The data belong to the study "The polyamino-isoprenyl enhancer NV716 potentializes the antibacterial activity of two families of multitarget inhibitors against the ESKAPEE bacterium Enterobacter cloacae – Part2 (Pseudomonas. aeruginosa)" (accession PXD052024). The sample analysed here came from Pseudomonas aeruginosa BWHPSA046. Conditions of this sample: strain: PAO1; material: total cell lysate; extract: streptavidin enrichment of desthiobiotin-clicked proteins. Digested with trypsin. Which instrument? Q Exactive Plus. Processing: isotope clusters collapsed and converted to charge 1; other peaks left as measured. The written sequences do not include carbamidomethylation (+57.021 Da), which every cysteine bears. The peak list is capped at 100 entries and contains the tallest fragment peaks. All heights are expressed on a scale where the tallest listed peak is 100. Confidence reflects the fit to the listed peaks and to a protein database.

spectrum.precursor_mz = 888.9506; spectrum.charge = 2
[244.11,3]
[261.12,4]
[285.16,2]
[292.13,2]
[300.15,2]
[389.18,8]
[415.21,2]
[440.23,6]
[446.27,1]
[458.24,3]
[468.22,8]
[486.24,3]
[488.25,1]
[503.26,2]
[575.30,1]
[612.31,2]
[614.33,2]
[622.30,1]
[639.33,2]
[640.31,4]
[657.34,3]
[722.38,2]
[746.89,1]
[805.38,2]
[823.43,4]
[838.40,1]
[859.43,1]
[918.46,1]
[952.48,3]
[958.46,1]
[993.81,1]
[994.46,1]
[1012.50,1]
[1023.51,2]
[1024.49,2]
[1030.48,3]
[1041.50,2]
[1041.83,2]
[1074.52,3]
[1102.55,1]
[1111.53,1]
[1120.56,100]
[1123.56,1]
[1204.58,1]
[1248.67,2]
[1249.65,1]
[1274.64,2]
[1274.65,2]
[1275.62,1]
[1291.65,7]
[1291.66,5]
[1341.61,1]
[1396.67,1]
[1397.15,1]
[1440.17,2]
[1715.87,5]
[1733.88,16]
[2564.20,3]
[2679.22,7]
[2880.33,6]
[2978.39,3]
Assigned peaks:
int(GW)	244.11
b3	300.15
int(GWK[+43.0058])	415.21
y4	446.27
a4	458.24
b4-H2O	468.22
b4	486.24
b5-H2O	639.33
b5-NH3	640.31
b5	657.34
y6	722.38
y7	823.43
y8	952.48
y9	1023.51
y10-H2O	1102.55
y10	1120.56
y11-NH3	1274.64
y11	1291.66
Candidates:
1. ELGWK[+43.0058]PAETFETGIR, probability 90%
Modified residues: carbamylation on K5; Molecular formula: C80H121N21O25; Monoisotopic mass: 1775.8842 Da; Precursor error: +1.3 ppm; Matched intensity: 57%; Cleavages seen: 8 of 14; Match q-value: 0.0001; Observed mass: 1775.887 Da